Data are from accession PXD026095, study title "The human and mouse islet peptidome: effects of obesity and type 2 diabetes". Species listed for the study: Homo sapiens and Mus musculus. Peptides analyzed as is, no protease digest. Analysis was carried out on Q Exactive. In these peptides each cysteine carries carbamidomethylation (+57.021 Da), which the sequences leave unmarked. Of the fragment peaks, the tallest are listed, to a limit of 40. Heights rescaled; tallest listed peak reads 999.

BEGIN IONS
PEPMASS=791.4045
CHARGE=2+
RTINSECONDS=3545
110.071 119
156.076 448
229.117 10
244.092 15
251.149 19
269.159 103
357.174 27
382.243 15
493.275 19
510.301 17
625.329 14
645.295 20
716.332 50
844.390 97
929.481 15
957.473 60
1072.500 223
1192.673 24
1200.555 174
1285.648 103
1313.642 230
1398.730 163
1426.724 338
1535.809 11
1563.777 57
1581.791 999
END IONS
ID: [Gln->pyro-Glu]-QYDRVAQLDQLLH (prob. 99%)
Formula: C70H108N20O22 | Theoretical neutral mass: 1580.7947 Da | Mass error: -0.2 ppm | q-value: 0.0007 | From protein: Secretogranin-1 (CHGB, P05060) | Location: 600-612 | Taxon: Homo sapiens | Measured neutral mass: 1580.794 Da | Order not shown by the fragments: Q1-D3, R4-V5
What each peak is:
156.076,y1
269.159,y2
382.243,y3
510.301,y4
625.329,y5
1192.673,y10
645.295,b5
716.332,b6
844.390,b7
957.473,b8
1072.500,b9
1200.555,b10
1313.642,b11
1426.724,b12
251.149,y2-H2O
493.275,y4-NH3
929.481,a8
1285.648,a11
1398.730,a12
1581.791,precursor
229.117,int LD
244.092,int DQ
357.174,int QLD
110.071,imm. H